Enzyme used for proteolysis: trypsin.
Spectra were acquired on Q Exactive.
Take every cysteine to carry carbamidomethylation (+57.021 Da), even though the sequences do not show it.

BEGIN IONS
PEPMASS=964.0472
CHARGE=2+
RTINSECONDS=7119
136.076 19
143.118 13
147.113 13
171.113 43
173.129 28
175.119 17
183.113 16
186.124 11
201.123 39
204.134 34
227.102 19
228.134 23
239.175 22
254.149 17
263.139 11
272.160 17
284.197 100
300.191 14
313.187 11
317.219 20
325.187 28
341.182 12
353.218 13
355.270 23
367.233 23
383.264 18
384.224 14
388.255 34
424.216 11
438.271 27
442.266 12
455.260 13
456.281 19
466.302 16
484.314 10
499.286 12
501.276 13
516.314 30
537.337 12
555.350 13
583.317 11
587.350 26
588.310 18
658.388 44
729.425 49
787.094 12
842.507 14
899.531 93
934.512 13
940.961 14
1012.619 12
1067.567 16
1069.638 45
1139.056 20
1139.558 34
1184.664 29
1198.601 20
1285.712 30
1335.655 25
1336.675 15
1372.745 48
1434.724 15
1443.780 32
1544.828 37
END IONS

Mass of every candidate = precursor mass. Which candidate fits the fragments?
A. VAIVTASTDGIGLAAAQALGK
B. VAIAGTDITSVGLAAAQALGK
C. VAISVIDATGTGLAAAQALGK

A, VAIVTASTDGIGLAAAQALGK.

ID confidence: very high, 99%
Peak assignments:
143.118	a2
147.113	y1
171.113	b2
173.129	internal-VT-CO
183.113	internal-VT-H2O
186.124	y2-H2O
201.123	internal-VT
204.134	y2
228.134	internal-GIG
254.149	internal-VTA-H2O
272.160	internal-VTA
284.197	b3
300.191	y3-NH3
313.187	internal-QAL
317.219	y3
355.270	a4
383.264	b4
384.224	internal-AQAL
388.255	y4
466.302	b5-H2O
484.314	b5
499.286	y5-NH3
516.314	y5
537.337	b6-H2O
555.350	b6
587.350	y6
658.388	y7
729.425	y8
842.507	y9
899.531	y10
1012.619	y11
1067.567	b12-H2O
1069.638	y12
1184.664	y13
1285.712	y14
1372.745	y15
1443.780	y16
1544.828	y17